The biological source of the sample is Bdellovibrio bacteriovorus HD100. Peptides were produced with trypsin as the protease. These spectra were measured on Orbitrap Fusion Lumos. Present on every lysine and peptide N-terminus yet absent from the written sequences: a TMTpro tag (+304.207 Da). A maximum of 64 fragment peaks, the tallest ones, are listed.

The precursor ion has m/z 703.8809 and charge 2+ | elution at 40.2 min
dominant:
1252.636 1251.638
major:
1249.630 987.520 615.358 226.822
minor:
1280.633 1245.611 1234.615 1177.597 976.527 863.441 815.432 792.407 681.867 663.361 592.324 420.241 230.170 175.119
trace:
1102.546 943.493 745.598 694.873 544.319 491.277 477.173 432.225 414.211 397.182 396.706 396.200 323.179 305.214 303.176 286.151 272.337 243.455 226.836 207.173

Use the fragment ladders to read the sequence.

A precursor at m/z 703.8809 with charge 2+ means a neutral mass of 1405.747 Da.

y series from the C-terminal end, starting value H2O + H+ (19.018):
y1 175.119: +156.101 = R
y2 303.176: +128.057 = Q
y4 544.319: +241.143 = tentatively L/I + Q, order unknown
y5 615.358: +71.039 = A
y7 815.432: +200.074 = tentatively A + E, or C + P, order unknown
y9 987.520: +172.088 = tentatively A + T, order unknown
Remaining mass between the last y ion and MH+: 419.23 = D with the terminal +304.21

b ions read from the N-terminal end; the starting point is a proton (1.007):
b1 420.241: +419.234 = D with the terminal +304.21
b2 491.277: +71.036 = A
b3 592.324: +101.047 = T
b4 663.361: +71.037 = A
b5 792.407: +129.046 = E
b6 863.441: +71.034 = A
b7 976.527: +113.086 = L/I
Whole peptide (MH+, less water) minus the last b ion: 412.22 = a stretch that the mass alone does not identify

b 976.527 plus y 303.176 differs from the neutral mass plus two protons by 128.06 = Q

The peptide comes out as DATAEALQQR, calculated mass 1405.749 Da. The masses do not tell L from I, so that choice is not read from the ladders.

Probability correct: 0.99
Explained peaks:
y1 175.119
y2-NH3 286.151
y2 303.176
cleaved tag 305.214
y3-NH3 414.211
b1 420.241
b2 491.277
y4 544.319
b3 592.324
y5 615.358
b4 663.361
precursor-H2O++ 694.873
b5 792.407
y7 815.432
b6 863.441
b7 976.527
y9 987.520